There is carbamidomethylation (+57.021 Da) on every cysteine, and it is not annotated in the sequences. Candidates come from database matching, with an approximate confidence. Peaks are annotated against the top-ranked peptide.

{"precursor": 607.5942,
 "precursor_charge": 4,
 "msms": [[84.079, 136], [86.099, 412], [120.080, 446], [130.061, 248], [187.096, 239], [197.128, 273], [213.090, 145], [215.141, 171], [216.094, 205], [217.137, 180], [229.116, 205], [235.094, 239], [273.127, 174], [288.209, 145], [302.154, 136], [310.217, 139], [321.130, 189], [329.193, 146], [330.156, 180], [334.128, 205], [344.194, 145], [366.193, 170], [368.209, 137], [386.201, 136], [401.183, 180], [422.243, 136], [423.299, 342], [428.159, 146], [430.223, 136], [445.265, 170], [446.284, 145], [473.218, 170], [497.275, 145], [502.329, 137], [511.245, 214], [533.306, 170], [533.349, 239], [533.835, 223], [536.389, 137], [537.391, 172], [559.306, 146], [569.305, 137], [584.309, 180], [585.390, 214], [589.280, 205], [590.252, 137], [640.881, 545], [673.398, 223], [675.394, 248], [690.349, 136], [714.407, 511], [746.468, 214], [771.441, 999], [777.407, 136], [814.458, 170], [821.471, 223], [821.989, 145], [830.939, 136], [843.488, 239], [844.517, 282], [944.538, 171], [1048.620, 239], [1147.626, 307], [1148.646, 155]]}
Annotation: 86.099: L/I immonium | 120.080: F immonium | 235.094: a2 | 288.209: y2 | 302.154: MAV internal | 334.128: b3 | 640.881: y12^2 | 714.407: y13^2 | 771.441: y14^2 | 1048.620: y10-NH3 | 1147.626: b11 | 1148.646: y22^2
Proposed sequence: MMAVAALVVNFSQPVAGRPSLLR (confidence 60%); else another sequence or form (confidence 40%)
Neutral mass: 2426.348 Da

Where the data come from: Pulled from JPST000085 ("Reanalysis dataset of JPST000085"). Sample from Homo sapiens. Deep single-shot proteome profiling of a human induced pluripotent stem cell line using a two-meter monolithic silica C18 capillary column without prefractionation. There are no experimental groups; runs appear to be repeated analyses of three samples. Sample conditions: strain: 585A1 induced pluripotent stem cell line; material: cells. Protease: trypsin. Data were collected on TripleTOF 5600.